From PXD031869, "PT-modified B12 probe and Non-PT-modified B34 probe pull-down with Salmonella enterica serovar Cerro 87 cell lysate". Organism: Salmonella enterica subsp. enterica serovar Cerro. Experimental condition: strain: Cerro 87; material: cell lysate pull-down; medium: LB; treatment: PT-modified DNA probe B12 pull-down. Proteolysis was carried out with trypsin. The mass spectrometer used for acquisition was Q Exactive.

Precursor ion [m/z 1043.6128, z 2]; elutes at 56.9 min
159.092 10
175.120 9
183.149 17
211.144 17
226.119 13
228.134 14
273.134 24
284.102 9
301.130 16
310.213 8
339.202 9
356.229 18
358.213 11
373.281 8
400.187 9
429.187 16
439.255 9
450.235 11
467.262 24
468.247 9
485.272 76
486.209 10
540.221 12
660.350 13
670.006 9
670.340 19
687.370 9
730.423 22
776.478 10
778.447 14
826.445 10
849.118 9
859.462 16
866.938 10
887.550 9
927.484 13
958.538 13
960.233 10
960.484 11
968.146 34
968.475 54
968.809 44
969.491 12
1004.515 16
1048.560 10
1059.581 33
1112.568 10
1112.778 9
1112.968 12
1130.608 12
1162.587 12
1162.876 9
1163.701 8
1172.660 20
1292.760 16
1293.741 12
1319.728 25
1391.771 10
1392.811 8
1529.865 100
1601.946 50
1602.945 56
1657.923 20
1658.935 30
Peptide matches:
- LNKEPIVEYLTSNIVLLK [highly likely, 90%]
Formula: C97H164N22O28 | Theoretical neutral mass: 2085.2085 Da | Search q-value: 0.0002
Annotated peaks:
159.092 10 n/a
175.120 9 n/a
183.149 17 n/a
211.144 17 n/a
226.119 13 n/a
228.134 14 b2
273.134 24 n/a
284.102 9 n/a
301.130 16 n/a
310.213 8 int. PIV
339.202 9 b3-NH3
356.229 18 b3
358.213 11 n/a
373.281 8 y3
400.187 9 n/a
429.187 16 n/a
439.255 9 int. EPIV
450.235 11 n/a
467.262 24 b4-H2O
468.247 9 b4-NH3
485.272 76 b4
486.209 10 n/a
540.221 12 n/a
660.350 13 n/a
670.006 9 n/a
670.340 19 n/a
687.370 9 n/a
730.423 22 n/a
776.478 10 n/a
778.447 14 n/a
826.445 10 n/a
849.118 9 n/a
859.462 16 n/a
866.938 10 n/a
887.550 9 y8
927.484 13 n/a
958.538 13 n/a
960.233 10 n/a
960.484 11 n/a
968.146 34 n/a
968.475 54 n/a
968.809 44 n/a
969.491 12 n/a
1004.515 16 n/a
1048.560 10 n/a
1059.581 33 n/a
1112.568 10 n/a
1112.778 9 n/a
1112.968 12 n/a
1130.608 12 n/a
1162.587 12 n/a
1162.876 9 n/a
1163.701 8 y10
1172.660 20 n/a
1292.760 16 n/a
1293.741 12 n/a
1319.728 25 n/a
1391.771 10 n/a
1392.811 8 n/a
1529.865 100 n/a
1601.946 50 y14
1602.945 56 y14 13C
1657.923 20 n/a
1658.935 30 n/a